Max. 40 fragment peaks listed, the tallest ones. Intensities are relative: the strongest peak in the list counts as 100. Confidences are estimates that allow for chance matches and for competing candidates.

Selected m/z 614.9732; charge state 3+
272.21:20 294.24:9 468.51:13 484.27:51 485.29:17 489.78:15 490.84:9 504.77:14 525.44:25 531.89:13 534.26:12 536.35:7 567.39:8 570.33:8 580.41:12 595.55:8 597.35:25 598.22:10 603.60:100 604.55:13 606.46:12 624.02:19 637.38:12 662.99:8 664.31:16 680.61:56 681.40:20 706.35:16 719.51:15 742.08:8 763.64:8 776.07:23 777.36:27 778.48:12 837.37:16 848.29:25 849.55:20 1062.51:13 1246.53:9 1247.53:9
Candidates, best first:
#1 GLSFENEMPQLIPDPR (99%)
Modifications: none
Formula: C81H127N21O26S
Theoretical neutral mass: 1841.8982 Da
Precursor mass error: -0.2 ppm
Intensity explained: 42%
From protein: Fibropellin-1 (A0A8W8JHD7)
Position in protein: 2637-2652
Explained peaks: 272.21 (y2), 468.51 (y8²⁺), 484.27 (y4), 485.29 (y4 13C), 534.26 (b5), 567.39 (b10²⁺), 580.41 (y5-NH3), 597.35 (y5), 598.22 (y5 13C), 624.02 (b11²⁺), 680.61 (b12²⁺), 777.36 (b7), 778.48 (b7 13C), 837.37 (y14²⁺), 1246.53 (b11)

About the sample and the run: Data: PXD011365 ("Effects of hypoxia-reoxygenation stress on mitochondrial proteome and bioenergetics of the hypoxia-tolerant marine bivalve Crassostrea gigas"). The analysed material came from Magallana gigas. Recorded for this sample: material: gill mitochondria; extract: phosphoprotein-enriched mitochondrial proteins. Enzymatic digestion was performed using trypsin. Fragment tolerance: 0.5 m/z.